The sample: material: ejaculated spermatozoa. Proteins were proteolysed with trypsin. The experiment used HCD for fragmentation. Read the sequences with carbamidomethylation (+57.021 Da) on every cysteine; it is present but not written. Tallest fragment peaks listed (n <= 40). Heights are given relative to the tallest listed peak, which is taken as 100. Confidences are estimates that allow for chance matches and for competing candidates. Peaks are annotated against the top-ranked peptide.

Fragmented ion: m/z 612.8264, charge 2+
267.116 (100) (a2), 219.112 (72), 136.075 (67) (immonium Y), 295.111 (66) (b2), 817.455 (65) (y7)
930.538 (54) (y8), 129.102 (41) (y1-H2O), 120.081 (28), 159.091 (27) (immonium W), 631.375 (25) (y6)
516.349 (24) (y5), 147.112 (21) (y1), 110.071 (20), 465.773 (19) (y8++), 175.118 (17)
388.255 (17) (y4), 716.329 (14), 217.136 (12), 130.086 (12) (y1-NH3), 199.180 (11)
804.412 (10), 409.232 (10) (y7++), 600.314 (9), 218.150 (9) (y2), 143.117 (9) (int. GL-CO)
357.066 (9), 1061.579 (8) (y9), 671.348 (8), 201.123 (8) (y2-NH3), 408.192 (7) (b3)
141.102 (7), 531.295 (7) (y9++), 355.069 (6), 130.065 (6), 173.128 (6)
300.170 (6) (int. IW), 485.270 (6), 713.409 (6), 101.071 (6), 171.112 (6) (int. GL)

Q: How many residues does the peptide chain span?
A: It contains 10 residues.

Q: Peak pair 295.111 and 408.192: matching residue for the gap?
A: For a gap of 113.081, the match is leucine or isoleucine (L/I), with residue mass 113.084.

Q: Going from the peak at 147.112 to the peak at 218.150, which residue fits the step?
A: A difference of 71.038 is observed; it matches alanine (A), residue mass 71.037.

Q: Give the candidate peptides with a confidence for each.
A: YMIWDKGLAK, probability 0.99

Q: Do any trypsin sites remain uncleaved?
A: 1 missed, following K6.